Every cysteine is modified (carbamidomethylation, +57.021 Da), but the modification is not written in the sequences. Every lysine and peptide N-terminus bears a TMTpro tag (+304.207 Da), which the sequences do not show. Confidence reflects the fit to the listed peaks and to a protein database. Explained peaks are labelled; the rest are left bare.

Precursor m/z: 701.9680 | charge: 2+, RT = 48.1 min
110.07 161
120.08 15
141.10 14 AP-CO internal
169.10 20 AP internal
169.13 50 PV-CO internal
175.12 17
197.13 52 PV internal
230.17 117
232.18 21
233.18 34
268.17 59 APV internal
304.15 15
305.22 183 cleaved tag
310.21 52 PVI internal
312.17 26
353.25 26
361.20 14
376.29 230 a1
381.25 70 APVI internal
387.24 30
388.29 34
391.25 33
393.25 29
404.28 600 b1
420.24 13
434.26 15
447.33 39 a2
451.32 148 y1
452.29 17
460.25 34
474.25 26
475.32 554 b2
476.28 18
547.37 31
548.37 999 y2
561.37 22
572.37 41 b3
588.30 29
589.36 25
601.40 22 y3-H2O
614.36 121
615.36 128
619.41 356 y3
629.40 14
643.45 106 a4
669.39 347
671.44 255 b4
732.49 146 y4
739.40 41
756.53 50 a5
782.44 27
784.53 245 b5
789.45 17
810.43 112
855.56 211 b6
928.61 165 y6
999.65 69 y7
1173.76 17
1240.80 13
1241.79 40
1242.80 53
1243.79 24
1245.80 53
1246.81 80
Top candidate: VAPVIAPK (almost certain, 99%)
Mods: only the fixed ones
Chemical formula: C54[13C]14H117N11[15N]4O15
Mass error: +0.7 ppm
Backbone bonds with an ion: 7 of 7
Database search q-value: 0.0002
Protein match: Msx2-interacting protein (SPEN, Q96T58)
Position in protein: 2610-2617
Measured neutral mass: 1401.921 Da
Stretches of unproven order: none

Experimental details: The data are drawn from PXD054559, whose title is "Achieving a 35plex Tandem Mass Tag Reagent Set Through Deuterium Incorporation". The sample was sourced from Homo sapiens. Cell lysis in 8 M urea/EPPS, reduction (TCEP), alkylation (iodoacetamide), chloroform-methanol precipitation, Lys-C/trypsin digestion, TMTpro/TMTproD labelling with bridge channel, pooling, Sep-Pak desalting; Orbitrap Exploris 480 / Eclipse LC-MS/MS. Experimental condition: material: cells. The proteins had been digested by trypsin. Fragmentation was done with HCD.